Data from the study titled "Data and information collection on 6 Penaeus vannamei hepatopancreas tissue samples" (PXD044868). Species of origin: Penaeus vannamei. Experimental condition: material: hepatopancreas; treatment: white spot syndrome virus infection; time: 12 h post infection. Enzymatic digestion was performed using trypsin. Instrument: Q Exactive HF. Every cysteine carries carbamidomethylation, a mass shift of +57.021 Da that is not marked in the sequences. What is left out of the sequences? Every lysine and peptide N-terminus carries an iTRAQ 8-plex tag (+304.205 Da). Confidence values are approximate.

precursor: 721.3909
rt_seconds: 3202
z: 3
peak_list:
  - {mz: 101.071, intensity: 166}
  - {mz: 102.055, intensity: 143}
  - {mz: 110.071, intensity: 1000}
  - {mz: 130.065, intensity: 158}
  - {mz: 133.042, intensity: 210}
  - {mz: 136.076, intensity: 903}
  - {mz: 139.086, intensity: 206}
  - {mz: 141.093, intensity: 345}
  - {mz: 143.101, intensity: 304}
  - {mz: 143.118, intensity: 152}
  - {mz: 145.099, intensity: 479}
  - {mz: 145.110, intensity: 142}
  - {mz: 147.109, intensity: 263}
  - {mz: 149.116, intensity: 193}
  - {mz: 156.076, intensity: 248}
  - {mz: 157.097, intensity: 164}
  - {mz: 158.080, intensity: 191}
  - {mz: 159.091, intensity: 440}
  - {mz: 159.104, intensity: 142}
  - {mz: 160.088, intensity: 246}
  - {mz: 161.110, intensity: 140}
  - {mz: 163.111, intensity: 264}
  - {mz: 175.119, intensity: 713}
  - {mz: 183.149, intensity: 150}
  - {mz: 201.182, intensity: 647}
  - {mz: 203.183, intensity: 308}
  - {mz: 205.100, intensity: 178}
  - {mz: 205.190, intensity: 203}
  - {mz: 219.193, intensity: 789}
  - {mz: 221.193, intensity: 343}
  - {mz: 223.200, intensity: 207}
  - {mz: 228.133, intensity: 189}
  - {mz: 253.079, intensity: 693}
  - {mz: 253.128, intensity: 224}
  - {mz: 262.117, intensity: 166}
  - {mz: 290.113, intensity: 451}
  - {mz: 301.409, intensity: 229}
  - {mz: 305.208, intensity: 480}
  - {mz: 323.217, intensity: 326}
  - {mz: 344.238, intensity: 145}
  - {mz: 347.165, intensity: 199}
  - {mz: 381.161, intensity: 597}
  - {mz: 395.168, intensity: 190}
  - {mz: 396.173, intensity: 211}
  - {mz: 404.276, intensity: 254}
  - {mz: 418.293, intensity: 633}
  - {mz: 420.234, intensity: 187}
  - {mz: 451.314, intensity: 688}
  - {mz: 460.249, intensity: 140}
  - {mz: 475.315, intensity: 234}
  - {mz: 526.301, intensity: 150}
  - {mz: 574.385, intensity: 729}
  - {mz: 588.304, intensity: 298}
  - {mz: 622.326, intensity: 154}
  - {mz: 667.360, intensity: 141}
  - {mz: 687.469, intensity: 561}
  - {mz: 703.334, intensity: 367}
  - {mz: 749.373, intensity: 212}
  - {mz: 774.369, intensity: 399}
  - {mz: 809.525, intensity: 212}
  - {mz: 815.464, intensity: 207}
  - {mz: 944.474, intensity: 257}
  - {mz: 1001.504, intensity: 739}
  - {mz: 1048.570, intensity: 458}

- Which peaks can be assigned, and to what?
  y1 +R (175.12); y3 +GD (347.17); y4 +L (460.25); y5 +Q (588.30); y6 +D (703.33); y7 +A (774.37); y9 +GL (944.47); y10 +G (1001.50); b1 +I (418.29); b2 +G (475.32); b3 +V (574.39); b4 +I (687.47); b8 (1048.57); internal GLG (228.13); imm. Q (101.07); imm. C(cam) (133.04)

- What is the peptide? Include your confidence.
  IGVICGSGLGGLADQLGDR
Confidence: near certain, 99%

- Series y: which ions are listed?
  y1, y3, y4, y5, y6, y7, y9 and y10.

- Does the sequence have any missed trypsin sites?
  The peptide contains none.

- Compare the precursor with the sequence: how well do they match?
  The calculated value is m/z 721.3895, and the resulting error is +1.9 ppm.